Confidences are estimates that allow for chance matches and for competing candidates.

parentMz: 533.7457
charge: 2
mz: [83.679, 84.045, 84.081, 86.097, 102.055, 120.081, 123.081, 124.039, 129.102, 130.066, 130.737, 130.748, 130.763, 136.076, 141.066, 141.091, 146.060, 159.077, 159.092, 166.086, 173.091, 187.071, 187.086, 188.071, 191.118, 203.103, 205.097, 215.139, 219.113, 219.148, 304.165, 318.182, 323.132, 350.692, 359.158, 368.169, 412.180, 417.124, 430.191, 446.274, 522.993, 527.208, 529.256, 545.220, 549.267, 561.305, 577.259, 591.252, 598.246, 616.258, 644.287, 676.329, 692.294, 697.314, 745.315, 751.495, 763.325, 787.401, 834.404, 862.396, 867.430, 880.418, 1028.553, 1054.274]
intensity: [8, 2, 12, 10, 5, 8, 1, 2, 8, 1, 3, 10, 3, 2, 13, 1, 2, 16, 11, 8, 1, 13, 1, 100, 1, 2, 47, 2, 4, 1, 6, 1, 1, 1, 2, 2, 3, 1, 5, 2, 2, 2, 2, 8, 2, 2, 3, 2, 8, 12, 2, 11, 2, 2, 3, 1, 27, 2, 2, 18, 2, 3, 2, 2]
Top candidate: GEDDKAFVW, almost certain
Monoisotopic mass: 1065.4767 Da
Precursor error: +0.1 ppm
Explained intensity: 49%
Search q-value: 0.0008
Protein: Angio-associated migratory cell protein (AAMP, Q13685)
Position in protein: 111-119
Species: Homo sapiens
Observed mass: 1065.477 Da
Peak labels:
- imm E-H2O, 84.05
- imm K-NH3, 84.08
- imm E, 102.06
- imm F, 120.08
- a2, 159.08
- imm W, 159.09
- b2, 187.07
- y1-H2O, 187.09
- internal-AF-CO, 191.12
- y1, 205.10
- internal-AF, 219.11
- y2, 304.17
- internal-AFV, 318.18
- internal-DDK, 359.16
- b4, 417.12
- internal-DDKA, 430.19
- internal-KAFV, 446.27
- b5-H2O, 527.21
- b5, 545.22
- b6-H2O, 598.25
- b6, 616.26
- b7-H2O, 745.32
- b7, 763.33
- a8, 834.40
- b8, 862.40
- y7, 880.42

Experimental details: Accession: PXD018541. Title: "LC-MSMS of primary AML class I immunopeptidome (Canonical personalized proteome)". Taxonomy: Homo sapiens. The experiment did not involve protease digestion of the sample. Acquisition was done on Q Exactive HF.